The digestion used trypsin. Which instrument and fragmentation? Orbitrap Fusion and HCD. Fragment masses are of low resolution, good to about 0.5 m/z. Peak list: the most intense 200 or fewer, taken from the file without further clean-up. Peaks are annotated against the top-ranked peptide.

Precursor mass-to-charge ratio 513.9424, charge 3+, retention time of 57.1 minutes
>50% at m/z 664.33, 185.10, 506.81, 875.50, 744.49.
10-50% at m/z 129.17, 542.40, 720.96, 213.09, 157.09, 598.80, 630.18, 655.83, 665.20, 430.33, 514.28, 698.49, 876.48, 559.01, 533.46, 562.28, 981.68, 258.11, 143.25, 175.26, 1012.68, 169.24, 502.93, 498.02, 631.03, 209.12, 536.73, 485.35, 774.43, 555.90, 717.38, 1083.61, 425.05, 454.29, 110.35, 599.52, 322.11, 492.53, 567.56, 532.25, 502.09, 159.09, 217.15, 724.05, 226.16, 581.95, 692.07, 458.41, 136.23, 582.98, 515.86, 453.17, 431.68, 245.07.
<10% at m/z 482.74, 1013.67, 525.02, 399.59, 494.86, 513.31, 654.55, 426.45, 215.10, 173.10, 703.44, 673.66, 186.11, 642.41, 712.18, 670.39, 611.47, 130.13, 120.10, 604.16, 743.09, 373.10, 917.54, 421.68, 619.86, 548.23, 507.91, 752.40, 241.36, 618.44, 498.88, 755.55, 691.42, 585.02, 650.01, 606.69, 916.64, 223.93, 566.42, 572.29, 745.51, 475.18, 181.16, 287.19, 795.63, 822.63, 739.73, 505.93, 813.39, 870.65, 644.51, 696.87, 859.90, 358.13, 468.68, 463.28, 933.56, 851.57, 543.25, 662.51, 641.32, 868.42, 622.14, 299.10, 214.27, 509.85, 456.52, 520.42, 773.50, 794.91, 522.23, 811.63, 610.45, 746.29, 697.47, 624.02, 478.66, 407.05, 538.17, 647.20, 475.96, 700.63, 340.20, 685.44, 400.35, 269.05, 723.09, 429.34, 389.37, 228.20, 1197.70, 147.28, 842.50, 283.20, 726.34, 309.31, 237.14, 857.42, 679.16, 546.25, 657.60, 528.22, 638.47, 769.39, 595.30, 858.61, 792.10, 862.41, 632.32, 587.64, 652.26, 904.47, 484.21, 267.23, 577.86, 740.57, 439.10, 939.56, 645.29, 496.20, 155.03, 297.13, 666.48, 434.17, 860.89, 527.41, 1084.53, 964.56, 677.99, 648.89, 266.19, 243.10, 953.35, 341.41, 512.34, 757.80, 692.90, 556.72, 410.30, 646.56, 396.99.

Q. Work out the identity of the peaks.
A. 175.26 y1 +R | 430.33 y4 +ALA | 744.49 y7 +NAE | 875.50 y8 +M | 1012.68 y9 +H | 506.81 y9++ | 1083.61 y10 +A | 542.40 y10++ | 598.80 y11++ +L | 664.33 y12++ +M | 720.96 y13++ +L | 213.09 b2 +VL | 981.68 b9 | 555.90 b10++ +E | 185.10 a2 | 745.51 y7 isotope | 876.48 y8 isotope | 1013.67 y9 isotope | 1084.53 y10 isotope

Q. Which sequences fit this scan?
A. VLMLAHMNAEALAR
Confidence in the match: 0.99
Alternative assignments: none in contention

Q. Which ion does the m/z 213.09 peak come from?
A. That's b2 at m/z 213.09, in other words the first 2 residues (VL), charge 1+.